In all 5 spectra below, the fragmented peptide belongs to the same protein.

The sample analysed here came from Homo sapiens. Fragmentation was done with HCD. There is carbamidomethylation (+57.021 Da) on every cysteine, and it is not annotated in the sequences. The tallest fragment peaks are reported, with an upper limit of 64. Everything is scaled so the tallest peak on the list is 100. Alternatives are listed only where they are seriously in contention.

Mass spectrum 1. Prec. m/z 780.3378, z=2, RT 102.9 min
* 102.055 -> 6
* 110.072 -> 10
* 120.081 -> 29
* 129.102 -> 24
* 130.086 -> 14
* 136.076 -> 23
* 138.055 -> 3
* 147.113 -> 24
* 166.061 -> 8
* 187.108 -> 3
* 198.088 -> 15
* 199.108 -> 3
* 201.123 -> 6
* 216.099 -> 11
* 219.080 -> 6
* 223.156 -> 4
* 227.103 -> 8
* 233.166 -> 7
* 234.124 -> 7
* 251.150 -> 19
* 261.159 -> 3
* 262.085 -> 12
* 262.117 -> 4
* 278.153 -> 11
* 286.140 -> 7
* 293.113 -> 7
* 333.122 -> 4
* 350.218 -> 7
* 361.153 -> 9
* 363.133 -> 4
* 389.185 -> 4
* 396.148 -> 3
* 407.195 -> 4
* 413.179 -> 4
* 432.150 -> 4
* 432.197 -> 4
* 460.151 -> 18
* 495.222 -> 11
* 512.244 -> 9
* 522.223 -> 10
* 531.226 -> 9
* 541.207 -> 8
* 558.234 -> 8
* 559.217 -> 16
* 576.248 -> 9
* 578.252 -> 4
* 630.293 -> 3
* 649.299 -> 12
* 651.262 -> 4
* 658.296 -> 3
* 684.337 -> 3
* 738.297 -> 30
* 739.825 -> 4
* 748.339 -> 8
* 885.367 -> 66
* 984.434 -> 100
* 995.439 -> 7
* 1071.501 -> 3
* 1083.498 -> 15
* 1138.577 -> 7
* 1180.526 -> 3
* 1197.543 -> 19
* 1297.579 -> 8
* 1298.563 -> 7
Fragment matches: {"y1": 147.113, "y2": 278.153, "y3": 407.195, "y4": 522.223, "y5": 651.262, "y6": 738.297, "y7": 885.367, "y8": 984.434, "y9": 1083.498, "y10": 1197.543, "b3": 216.099, "b4": 363.133, "b6": 576.248, "y1-H2O": 129.102, "y1-NH3": 130.086, "y3-H2O": 389.185, "y10-NH3": 1180.526, "b3-H2O": 198.088, "b5-CH4SO": 413.179, "b5-NH3": 460.151, "b6-CH4SO": 512.244, "b6-H2O": 558.234, "b6-NH3": 559.217, "precursor-CH4SO++": 748.339, "int. AM[+15.9949]": 219.080, "int. M[+15.9949]N": 262.085, "int. AM[+15.9949]N": 333.122, "int. M[+15.9949]NV": 361.153, "imm. E": 102.055, "imm. F": 120.081}
Putative IDs:
1. GSAM[+15.9949]NVVFSEDEMK 99%

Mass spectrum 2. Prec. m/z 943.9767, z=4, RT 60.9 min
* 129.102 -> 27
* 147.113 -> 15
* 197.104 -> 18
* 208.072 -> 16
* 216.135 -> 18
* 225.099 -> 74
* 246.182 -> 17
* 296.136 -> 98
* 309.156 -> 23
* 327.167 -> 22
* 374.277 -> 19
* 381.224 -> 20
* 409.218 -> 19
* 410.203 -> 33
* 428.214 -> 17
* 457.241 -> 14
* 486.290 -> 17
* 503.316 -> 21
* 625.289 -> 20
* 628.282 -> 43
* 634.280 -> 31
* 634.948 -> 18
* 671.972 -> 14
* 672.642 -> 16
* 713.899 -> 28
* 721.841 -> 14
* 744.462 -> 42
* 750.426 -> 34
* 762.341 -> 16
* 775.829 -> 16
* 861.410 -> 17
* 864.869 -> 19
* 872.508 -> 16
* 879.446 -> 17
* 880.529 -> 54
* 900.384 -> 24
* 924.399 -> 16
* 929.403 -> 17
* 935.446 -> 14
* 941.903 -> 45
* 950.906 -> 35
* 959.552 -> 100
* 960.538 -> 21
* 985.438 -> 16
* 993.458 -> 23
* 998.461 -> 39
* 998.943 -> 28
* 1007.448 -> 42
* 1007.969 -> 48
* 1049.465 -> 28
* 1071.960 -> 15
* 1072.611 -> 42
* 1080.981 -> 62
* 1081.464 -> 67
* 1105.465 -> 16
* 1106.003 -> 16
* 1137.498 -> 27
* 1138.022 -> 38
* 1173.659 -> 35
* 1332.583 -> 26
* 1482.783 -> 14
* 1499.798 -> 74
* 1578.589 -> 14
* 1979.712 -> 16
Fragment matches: {"y1": 147.113, "y2": 246.182, "y3": 374.277, "y4": 503.316, "y7": 744.462, "y8": 872.508, "y9": 959.552, "y14++": 750.426, "b2": 225.099, "b3": 296.136, "b4": 409.218, "b6": 625.289, "b7": 762.341, "b8": 861.410, "b17++": 864.869, "b18++": 900.384, "b19++": 950.906, "b19+++": 634.280, "b20++": 1007.448, "b20+++": 671.972, "b21++": 1080.981, "y1-H2O": 129.102, "y4-NH3": 486.290, "b19-H2O++": 941.903, "b20-H2O++": 998.461, "b21-H2O++": 1071.960, "a2": 197.104, "a4": 381.224, "int. PTQ-H2O": 309.156, "int. PTQ": 327.167, "int. PTQT": 428.214}
Putative IDs:
1. SHAISEHVEDAGVHSGDATLM[+15.9949]LPTQTISQGAIEKVK 99%

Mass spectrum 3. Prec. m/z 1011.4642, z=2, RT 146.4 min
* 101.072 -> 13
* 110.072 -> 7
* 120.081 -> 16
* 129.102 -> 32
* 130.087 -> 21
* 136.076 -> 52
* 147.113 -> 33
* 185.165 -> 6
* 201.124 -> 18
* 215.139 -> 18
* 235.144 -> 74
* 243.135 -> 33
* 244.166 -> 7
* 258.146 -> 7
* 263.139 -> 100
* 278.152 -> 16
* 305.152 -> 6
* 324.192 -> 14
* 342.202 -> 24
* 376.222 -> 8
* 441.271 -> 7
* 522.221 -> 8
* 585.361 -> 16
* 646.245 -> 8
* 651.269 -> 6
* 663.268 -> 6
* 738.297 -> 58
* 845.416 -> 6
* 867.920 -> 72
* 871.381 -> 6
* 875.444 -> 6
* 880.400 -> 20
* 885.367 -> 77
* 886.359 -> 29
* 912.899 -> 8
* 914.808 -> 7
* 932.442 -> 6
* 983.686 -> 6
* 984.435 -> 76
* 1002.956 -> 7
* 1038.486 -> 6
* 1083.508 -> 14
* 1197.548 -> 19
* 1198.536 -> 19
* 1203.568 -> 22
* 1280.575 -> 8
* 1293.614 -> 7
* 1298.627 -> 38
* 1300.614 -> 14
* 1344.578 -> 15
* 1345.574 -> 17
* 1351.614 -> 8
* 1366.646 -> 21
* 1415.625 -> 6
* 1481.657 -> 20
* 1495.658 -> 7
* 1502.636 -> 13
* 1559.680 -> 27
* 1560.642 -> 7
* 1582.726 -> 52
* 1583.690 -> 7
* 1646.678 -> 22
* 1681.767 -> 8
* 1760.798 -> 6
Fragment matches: {"y1": 147.113, "y2": 278.152, "y4": 522.221, "y5": 651.269, "y6": 738.297, "y7": 885.367, "y8": 984.435, "y9": 1083.508, "y10": 1197.548, "y11": 1344.578, "y12": 1415.625, "y13": 1502.636, "y14": 1559.680, "y15": 1646.678, "y16++": 880.400, "b2": 263.139, "b3": 376.222, "b10": 1038.486, "y1-H2O": 129.102, "y1-NH3": 130.087, "y11-CH4SO": 1280.575, "y12-CH4SO": 1351.614, "y16-H2O++": 871.381, "a2": 235.144, "precursor-NH3++": 1002.956, "int. LS": 201.124, "int. LSG": 258.146, "imm. F": 120.081, "imm. Y": 136.076, "y11 isotope": 1345.574}
Putative IDs:
1. YVLSGSAM[+15.9949]NVVFSEDEMK 99%

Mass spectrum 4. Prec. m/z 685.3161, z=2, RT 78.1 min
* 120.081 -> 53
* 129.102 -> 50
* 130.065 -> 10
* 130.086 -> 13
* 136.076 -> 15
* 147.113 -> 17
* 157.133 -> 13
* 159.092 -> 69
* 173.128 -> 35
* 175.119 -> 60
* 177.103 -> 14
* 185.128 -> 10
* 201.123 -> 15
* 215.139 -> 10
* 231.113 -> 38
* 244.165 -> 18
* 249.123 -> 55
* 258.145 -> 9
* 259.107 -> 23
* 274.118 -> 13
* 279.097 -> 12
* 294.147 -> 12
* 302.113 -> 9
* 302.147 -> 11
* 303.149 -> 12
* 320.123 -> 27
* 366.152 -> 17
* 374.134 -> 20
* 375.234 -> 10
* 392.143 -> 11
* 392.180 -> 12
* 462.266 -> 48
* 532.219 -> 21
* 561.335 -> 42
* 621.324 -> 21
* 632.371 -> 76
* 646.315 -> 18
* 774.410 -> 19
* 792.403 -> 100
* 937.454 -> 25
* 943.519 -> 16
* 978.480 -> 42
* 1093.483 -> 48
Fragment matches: {"y1": 175.119, "y3": 375.234, "y4": 462.266, "y5": 561.335, "y6": 632.371, "y7": 792.403, "y8": 978.480, "b3": 392.143, "b2-H2O": 259.107, "b3-H2O": 374.134, "a2": 249.123, "int. SI-CO": 173.128, "int. SI": 201.123, "int. AVS": 258.145, "int. DW-CO": 274.118, "int. DW": 302.113, "imm. F": 120.081, "imm. W": 159.092}
Putative IDs:
1. EFDWCAVSSIR 99%

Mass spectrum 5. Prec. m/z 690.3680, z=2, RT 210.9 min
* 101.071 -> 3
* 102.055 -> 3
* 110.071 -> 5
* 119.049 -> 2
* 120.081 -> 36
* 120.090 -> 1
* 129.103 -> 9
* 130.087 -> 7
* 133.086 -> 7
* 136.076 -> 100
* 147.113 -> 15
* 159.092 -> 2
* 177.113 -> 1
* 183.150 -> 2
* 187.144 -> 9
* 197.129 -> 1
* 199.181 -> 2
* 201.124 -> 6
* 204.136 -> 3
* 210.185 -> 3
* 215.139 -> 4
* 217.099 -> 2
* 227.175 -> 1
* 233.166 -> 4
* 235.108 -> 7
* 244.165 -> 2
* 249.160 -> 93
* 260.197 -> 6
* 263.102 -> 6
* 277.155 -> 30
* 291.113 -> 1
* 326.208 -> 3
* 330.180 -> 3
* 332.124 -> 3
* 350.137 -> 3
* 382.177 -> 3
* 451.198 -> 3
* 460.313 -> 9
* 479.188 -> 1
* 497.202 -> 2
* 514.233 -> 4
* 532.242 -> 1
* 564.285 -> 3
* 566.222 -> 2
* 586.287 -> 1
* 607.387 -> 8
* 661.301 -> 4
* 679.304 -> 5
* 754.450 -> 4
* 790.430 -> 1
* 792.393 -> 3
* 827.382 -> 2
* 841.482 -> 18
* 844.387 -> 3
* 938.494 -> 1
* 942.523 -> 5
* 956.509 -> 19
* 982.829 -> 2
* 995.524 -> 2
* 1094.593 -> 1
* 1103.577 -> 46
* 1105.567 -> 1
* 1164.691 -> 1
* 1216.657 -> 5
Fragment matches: {"y1": 147.113, "y2": 260.197, "y4": 460.313, "y5": 607.387, "y6": 754.450, "y7": 841.482, "y8": 956.509, "y9": 1103.577, "y10": 1216.657, "b2": 277.155, "y1-H2O": 129.103, "y1-NH3": 130.087, "y8-H2O": 938.494, "a2": 249.160, "int. LI-CO": 199.181, "int. SL": 201.124, "int. SF-H2O": 217.099, "int. LI": 227.175, "int. SF": 235.108, "int. FD": 263.102, "int. FDS-H2O": 332.124, "int. FDS": 350.137, "int. SFF": 382.177, "int. FDSF": 497.202, "imm. F": 120.081, "imm. Y": 136.076}
Putative IDs:
1. YLFDSFFSLIK 99%

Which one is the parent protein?
Carbamoyl-phosphate synthase [ammonia], mitochondrial (CPS1, P31327).

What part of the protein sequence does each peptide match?
YLFDSFFSLIK (389-399), EFDWCAVSSIR (991-1001), YVLSGSAMNVVFSEDEMK (1132-1149), GSAMNVVFSEDEMK (1136-1149), SHAISEHVEDAGVHSGDATLMLPTQTISQGAIEKVK (1189-1224).

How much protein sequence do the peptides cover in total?
Covered: 76 of 1500 residues = 5%.